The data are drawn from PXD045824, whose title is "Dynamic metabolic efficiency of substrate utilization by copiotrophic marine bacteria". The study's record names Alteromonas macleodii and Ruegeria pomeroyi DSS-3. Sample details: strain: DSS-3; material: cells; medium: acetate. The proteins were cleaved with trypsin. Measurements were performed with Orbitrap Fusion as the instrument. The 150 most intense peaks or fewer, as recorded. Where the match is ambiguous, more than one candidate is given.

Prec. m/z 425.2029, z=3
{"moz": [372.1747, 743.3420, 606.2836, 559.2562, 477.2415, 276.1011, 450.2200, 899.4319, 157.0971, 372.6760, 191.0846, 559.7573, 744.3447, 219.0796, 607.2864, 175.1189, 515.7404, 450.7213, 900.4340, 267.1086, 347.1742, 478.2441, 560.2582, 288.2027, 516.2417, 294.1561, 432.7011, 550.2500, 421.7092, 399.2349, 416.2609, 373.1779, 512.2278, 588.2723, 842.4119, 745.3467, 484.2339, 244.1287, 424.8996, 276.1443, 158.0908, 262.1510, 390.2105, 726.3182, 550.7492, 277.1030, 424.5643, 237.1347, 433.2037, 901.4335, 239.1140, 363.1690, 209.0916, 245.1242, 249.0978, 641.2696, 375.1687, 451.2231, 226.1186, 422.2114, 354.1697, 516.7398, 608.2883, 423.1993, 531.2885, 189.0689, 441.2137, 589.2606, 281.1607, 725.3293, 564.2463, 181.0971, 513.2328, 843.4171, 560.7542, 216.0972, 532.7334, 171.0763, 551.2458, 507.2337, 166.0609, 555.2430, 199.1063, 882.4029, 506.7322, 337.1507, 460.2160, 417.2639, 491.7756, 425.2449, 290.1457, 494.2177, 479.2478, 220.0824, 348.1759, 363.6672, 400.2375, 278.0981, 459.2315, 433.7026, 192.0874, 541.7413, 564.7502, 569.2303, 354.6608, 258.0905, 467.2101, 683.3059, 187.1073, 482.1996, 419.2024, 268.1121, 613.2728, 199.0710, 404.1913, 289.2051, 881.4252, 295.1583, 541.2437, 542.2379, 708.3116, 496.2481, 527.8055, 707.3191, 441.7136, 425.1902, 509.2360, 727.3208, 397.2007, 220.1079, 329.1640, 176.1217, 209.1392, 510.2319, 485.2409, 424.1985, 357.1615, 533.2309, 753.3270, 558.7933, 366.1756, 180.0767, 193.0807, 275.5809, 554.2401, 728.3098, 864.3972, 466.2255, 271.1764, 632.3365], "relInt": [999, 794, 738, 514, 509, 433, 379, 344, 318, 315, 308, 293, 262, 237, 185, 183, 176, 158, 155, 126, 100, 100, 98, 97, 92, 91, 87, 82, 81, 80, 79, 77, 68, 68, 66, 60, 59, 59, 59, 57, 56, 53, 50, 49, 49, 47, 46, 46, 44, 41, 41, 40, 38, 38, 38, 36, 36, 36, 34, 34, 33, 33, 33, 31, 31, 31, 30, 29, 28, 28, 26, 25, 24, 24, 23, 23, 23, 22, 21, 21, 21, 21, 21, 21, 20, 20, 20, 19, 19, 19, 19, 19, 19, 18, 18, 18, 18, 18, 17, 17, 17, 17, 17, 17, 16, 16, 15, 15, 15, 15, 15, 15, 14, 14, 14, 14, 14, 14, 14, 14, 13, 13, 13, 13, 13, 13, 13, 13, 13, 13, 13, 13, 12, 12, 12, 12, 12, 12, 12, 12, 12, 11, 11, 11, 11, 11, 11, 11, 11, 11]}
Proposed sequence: GVSMGVHESQSR
Match confidence: almost certain, 99%
Mods: none; Chemical formula: C50H84N18O19S; Calculated monoisotopic mass: 1272.5881 Da; Precursor mass error: -1.0 ppm; Matched intensity: 86%; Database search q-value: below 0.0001; Protein: Metal-dependent carboxypeptidase (SPO2053, Q5LRS2); Taxon: Ruegeria pomeroyi; Residues the ladder does not order: G1-V2
Interpreted peaks: 372.1747 = y_6++, 743.3420 = y_6+, 606.2836 = y_5+, 559.2562 = y_10++, 477.2415 = y_4+, 276.1011 = internal-SMG, 450.2200 = y_8++, 899.4319 = y_8+, 157.0971 = b_2+, 372.6760 = y_6++ isotope, 191.0846 = internal-SM-CO, 559.7573 = y_10++ isotope, 744.3447 = y_6+ isotope, 219.0796 = internal-SM, 607.2864 = y_5+ isotope, 175.1189 = y_1+, 515.7404 = y_9++, 450.7213 = y_8++ isotope, 900.4340 = y_8+ isotope, 267.1086 = internal-HE, 347.1742 = a_4+, 478.2441 = y_4+ isotope, 560.2582 = y_10++ 2nd isotope, 516.2417 = y_9++ isotope, 294.1561 = internal-GVH, 550.2500 = b_11++, 421.7092 = y_7++, 373.1779 = y_6++ 2nd isotope, 588.2723 = y_5-H2O+, 842.4119 = y_7+, 745.3467 = y_6+ 2nd isotope, 244.1287 = b_3+, 158.0908 = y_1-NH3+, 262.1510 = y_2+, 390.2105 = y_3+, 726.3182 = y_6-NH3+, 550.7492 = b_11++ isotope, 277.1030 = internal-SMG isotope, 237.1347 = internal-VH, 901.4335 = y_8+ 2nd isotope, 239.1140 = internal-HE-CO, 363.1690 = y_6-H2O++, 245.1242 = y_2-NH3+, 249.0978 = internal-HE-H2O, 375.1687 = b_4+, 451.2231 = y_8++ 2nd isotope, 226.1186 = b_3-H2O+, 422.2114 = y_7++ isotope, 516.7398 = y_9++ 2nd isotope, 608.2883 = y_5+ 2nd isotope, 423.1993 = internal-GVHE, 189.0689 = internal-MG, 441.2137 = y_8-H2O++, 589.2606 = y_5-NH3+, 725.3293 = y_6-H2O+, 843.4171 = y_7+ isotope, 216.0972 = internal-SQ, 551.2458 = b_11++ 2nd isotope, 507.2337 = b_10++ isotope, 882.4029 = y_8-NH3+, 506.7322 = b_10++, 460.2160 = y_4-NH3+, 479.2478 = y_4+ 2nd isotope, 220.0824 = internal-SM isotope, 348.1759 = a_4+ isotope, 363.6672 = y_6-H2O++ isotope, 459.2315 = y_4-H2O+, 192.0874 = internal-SM-CO isotope, 541.7413 = b_11-H2O++ isotope, 258.0905 = internal-SMG-H2O, 187.1073 = internal-VS, 482.1996 = internal-HESQ, 419.2024 = precursor-H2O+++, 268.1121 = internal-HE isotope, 881.4252 = y_8-H2O+, 295.1583 = internal-GVH isotope, 541.2437 = b_11-H2O++, 542.2379 = b_11-H2O++ 2nd isotope, 441.7136 = y_8-H2O++ isotope, 727.3208 = y_6-NH3+ isotope, 176.1217 = y_1+ isotope, 209.1392 = internal-VH-CO, 424.1985 = internal-GVHE isotope, 357.1615 = b_4-H2O+, 366.1756 = internal-VHE